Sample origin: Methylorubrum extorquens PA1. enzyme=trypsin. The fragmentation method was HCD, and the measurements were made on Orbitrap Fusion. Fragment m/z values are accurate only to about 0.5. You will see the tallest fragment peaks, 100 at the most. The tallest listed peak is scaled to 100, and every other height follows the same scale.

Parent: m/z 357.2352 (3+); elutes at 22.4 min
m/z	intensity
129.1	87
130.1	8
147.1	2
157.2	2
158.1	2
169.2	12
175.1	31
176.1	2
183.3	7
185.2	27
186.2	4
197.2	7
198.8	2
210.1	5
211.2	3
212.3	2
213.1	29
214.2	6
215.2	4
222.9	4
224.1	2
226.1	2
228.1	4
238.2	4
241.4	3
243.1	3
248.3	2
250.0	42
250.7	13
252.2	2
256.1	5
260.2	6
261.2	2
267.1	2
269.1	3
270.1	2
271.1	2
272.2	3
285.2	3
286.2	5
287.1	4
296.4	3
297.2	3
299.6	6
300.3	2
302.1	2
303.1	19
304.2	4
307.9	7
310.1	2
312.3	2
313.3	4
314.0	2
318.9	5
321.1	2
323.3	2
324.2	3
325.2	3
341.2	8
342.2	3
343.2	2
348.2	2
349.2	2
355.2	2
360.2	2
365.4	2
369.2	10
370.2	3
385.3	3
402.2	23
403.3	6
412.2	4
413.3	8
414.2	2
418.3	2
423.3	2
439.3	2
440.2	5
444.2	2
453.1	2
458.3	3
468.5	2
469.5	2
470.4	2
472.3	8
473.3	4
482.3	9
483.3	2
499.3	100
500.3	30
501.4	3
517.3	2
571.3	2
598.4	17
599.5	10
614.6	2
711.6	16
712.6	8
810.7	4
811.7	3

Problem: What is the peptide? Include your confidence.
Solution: MKVLVPVKR
Certainty: near certain
Runners-up: none found

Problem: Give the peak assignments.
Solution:
- 175.1: y1
- 243.1: b2-NH3
- 250.0: y4^2
- 260.2: b2
- 303.1: y2
- 341.2: b3-H2O
- 402.2: y3
- 403.3: y3 13C
- 472.3: b4
- 482.3: y4-NH3
- 483.3: y4-NH3 13C
- 499.3: y4
- 500.3: y4 13C
- 571.3: b5
- 598.4: y5
- 711.6: y6
- 712.6: y6 13C

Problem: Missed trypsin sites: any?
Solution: Yes, 2; the enzyme did not cut after K2 and K8.